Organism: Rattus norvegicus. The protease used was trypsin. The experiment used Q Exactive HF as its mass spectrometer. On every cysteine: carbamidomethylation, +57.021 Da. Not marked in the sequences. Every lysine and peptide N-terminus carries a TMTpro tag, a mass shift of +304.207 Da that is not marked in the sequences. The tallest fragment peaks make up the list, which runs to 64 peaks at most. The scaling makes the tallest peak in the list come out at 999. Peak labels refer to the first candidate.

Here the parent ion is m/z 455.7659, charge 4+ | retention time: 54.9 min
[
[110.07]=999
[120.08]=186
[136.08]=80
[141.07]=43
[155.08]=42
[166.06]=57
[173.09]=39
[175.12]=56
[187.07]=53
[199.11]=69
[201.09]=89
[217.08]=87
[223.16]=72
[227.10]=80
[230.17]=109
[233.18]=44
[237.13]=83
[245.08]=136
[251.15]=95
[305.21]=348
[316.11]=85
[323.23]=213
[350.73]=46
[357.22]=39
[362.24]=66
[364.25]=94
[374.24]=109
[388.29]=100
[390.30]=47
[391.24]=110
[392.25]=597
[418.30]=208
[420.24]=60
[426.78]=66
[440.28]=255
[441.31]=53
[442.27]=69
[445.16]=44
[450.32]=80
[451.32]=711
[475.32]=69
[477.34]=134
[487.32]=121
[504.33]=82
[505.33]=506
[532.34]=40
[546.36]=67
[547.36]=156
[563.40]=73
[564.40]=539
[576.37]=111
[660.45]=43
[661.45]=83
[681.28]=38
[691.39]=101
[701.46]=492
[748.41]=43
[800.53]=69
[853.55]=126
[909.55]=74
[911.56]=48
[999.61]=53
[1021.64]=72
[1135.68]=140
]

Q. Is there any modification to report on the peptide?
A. None.

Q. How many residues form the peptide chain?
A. Length: 11 residues.

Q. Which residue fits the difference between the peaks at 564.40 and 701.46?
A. The interval measures 137.06 and matches histidine (H), residue mass 137.06.

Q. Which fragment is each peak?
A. 451.32 [y(1) +K]; 564.40 [y(2) +L]; 701.46 [y(3) +H]; 800.53 [y(4) +V]; 392.25 [b(1) +S]; 505.33 [b(2) +L]; 576.37 [b(3) +A]; 691.39 [b(4) +D]; 911.56 [y(5)-H2O]; 487.32 [b(2)-H2O]; 364.25 [a(1)]; 477.34 [a(2)]; 173.09 [int. EA-CO]; 187.07 [int. AD]; 201.09 [int. EA]; 217.08 [int. DE-CO]; 223.16 [int. HL-CO]; 237.13 [int. VH]; 245.08 [int. DE]; 251.15 [int. HL]; 316.11 [int. ADE]; 445.16 [int. DEAE]; 110.07 [immonium H]; 305.21 [tag ion]

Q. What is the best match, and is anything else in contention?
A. SLADEAEVHLK
Confidence: 99%

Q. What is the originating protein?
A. Growth arrest-specific protein 7 (Gas7, O55148), residues 226 to 236.

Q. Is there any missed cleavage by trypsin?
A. None were missed.

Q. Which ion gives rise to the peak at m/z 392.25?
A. The peak at m/z 392.25 is b(1): the first residue (S), charge 1+.

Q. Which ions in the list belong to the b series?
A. b1, b2, b3 and b4.